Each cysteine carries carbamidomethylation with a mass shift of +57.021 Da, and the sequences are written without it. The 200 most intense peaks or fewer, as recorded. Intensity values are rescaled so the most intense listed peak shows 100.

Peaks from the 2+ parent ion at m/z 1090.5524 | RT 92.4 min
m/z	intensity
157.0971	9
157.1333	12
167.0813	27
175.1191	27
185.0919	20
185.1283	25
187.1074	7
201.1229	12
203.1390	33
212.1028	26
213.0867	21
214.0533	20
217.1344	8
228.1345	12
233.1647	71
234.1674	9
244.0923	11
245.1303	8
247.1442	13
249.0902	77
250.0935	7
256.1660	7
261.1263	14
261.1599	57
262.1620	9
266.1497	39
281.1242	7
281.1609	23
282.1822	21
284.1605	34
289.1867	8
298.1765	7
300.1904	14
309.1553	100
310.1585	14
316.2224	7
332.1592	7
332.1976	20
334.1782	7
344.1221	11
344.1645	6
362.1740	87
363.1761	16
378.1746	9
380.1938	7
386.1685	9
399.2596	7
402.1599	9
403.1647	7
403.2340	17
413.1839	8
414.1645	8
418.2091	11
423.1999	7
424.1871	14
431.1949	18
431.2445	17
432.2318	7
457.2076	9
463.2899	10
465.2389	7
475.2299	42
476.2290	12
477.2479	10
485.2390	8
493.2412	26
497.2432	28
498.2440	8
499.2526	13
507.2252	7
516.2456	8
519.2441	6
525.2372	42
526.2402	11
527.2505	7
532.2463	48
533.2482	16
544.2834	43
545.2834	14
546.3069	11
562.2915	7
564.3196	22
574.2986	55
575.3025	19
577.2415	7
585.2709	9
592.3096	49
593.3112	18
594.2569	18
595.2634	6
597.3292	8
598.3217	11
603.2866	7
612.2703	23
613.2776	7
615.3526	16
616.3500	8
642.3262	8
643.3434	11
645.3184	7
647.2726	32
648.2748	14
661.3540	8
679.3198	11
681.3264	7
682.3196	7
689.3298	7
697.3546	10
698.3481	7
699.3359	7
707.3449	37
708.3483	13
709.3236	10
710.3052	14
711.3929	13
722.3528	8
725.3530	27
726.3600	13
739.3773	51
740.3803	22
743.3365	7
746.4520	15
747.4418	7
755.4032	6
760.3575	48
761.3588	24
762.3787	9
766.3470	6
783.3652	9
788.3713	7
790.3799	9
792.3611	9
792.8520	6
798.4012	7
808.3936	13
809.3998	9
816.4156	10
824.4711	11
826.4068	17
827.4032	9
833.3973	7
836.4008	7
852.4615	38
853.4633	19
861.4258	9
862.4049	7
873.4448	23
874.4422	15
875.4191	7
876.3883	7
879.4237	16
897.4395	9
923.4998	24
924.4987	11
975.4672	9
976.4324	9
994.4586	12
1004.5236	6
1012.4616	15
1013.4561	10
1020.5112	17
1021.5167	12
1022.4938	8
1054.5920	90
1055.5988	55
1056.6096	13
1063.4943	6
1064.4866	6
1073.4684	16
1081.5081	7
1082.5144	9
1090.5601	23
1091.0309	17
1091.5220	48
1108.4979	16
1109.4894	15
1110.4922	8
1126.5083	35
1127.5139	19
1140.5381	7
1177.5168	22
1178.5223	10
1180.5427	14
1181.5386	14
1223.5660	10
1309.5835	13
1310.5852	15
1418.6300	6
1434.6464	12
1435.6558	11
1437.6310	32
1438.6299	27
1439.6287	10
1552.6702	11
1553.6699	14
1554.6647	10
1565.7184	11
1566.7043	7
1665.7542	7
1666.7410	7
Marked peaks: y2 at 203.14; y3 at 316.22; y4 at 463.29; y7 at 746.45; y10 at 1054.59; b2 at 249.09; b3 at 362.17; b4 at 525.24; b5 at 612.27; b6 at 725.35; b7 at 826.41; b8 at 897.44; b9 at 1012.46; b10 at 1126.51; b11 at 1223.57; b13 at 1434.65; y2-18 at 185.13; b2-64 at 185.09; b3-64 at 298.18; b3-18 at 344.16; b4-18 at 507.23; b5-18 at 594.26; b6-64 at 661.35; b6-18 at 707.34; b7-18 at 808.39; b8-18 at 879.42; b9-18 at 994.46; b10-18 at 1108.50; a3 at 334.18; a4 at 497.24; a6 at 697.35; a7 at 798.40; int PSV-18 at 266.15; int PSV at 284.16; int NPP at 309.16; int FIA at 332.20; int TADN at 402.16; int NPPN at 423.20; int M(ox)LY at 424.19; int PPNPS at 493.24; int PPNPSV at 592.31; int PSVFIA at 615.35; int PNPSVF at 642.33; b2 13C at 250.09; int NPP 13C at 310.16; b3 13C at 363.18; a4 13C at 498.24; b4 13C at 526.24; int PPNPSV 13C at 593.31; b5-18 13C at 595.26; b5 13C at 613.28; int PSVFIA 13C at 616.35; b6-18 13C at 708.35; b6 13C at 726.36; b7-18 13C at 809.40; b7 13C at 827.40; b9 13C at 1013.46; y10 13C at 1055.60; y10 13C2 at 1056.61; b10 13C at 1127.51; b13 13C at 1435.66
Hits:
1) TM(ox)LYSITADNPPNPSVFIAL 0.99
Modifications: oxidation on M2 | Formula: C99H154N22O31S | Calculated monoisotopic mass: 2179.0871 Da | Protein: Transcobalamin 1 (TCN1, A0A0B4UD87) | Specificity: one end was not made by the enzyme | Residues the ladder does not order: T1-M2, P12-N13, P14-V16, A19-L20

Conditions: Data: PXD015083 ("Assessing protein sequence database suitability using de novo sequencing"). Experimental condition: organism: Leucoraja erinacea (little skate); material: ampullae of Lorenzini hydrogel; extract: tryptic digest, MCX solid phase extraction. Protein digestion was performed with trypsin. Tandem mass spectra were obtained by HCD.